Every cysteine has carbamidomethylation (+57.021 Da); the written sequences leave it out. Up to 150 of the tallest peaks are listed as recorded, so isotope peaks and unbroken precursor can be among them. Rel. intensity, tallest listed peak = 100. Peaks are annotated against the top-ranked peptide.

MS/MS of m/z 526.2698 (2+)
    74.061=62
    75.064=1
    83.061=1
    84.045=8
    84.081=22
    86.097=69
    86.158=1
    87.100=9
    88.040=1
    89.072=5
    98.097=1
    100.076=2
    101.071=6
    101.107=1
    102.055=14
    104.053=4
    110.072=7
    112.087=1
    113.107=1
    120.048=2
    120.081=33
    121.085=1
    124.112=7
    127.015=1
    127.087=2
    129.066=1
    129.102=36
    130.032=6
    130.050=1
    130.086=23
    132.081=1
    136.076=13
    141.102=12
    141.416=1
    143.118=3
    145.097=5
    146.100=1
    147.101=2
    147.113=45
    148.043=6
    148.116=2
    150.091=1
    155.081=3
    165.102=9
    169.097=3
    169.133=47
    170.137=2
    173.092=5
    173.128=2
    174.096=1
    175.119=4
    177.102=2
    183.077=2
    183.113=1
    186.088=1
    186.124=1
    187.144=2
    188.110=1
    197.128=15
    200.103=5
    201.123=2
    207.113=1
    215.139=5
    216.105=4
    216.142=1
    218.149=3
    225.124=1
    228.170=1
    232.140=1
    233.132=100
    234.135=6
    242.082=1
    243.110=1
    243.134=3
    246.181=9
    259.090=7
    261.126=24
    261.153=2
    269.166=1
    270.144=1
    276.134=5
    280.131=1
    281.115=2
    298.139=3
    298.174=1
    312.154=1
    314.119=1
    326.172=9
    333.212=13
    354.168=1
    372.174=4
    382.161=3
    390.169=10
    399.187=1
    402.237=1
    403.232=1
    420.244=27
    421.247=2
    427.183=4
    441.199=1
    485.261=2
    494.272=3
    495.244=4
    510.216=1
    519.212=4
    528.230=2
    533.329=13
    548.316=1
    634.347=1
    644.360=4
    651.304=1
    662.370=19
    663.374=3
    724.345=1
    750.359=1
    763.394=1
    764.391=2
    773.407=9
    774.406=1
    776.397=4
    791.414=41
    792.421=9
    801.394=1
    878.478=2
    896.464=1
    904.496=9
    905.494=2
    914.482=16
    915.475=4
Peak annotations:
- 147.11: y1
- 246.18: y2
- 333.21: y3
- 420.24: y4
- 533.33: y5
- 662.37: y6
- 791.41: y7
- 904.50: y8
- 261.13: b2
- 390.17: b3
- 519.21: b4
- 129.10: y1-H2O
- 130.09: y1-NH3
- 228.17: y2-H2O
- 402.24: y4-H2O
- 644.36: y6-H2O
- 773.41: y7-H2O
- 197.13: b2-CH4SO
- 326.17: b3-CH4SO
- 120.05: a1
- 233.13: a2
- 494.27: prec-CH4SO^2+
- 173.13: int. IS-CO
- 183.11: int. IS-H2O
- 201.12: int. IS
- 215.14: int. LE-CO
- 225.12: int. LE-H2O
- 243.13: int. LE
- 259.09: int. EE
- 354.17: int. LEE-H2O
- 372.17: int. LEE
- 485.26: int. LEEI
- 84.05: Imm-E-H2O
- 84.08: Imm-K-NH3
- 86.10: Imm-L/I
- 101.11: Imm-K
- 102.06: Imm-E
- 104.05: Imm-M
- 87.10: Imm-L/I isotope
- 148.12: y1 isotope
- 216.14: int. LE-CO isotope
- 234.14: a2 isotope
- 421.25: y4 isotope
- 663.37: y6 isotope
- 774.41: y7-H2O isotope
- 792.42: y7 isotope
- 905.49: y8 isotope
Candidate sequences:
1. M[+15.9949]LEEISSVK: confident, 99%
Mods: oxidation on M1
Chemical formula: C44H78N10O17S
Theoretical neutral mass: 1050.5267 Da
Explained intensity: 62%
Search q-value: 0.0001

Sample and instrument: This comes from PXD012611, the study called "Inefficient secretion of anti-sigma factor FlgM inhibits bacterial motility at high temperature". Taxonomy: Escherichia coli. Sample conditions: run type: fraction series; material: cells; pool: peptides of all growth temperatures (37°C and 42°C); extract: high pH reversed-phase peptide fraction. Proteins were digested with trypsin. Recorded on Q Exactive.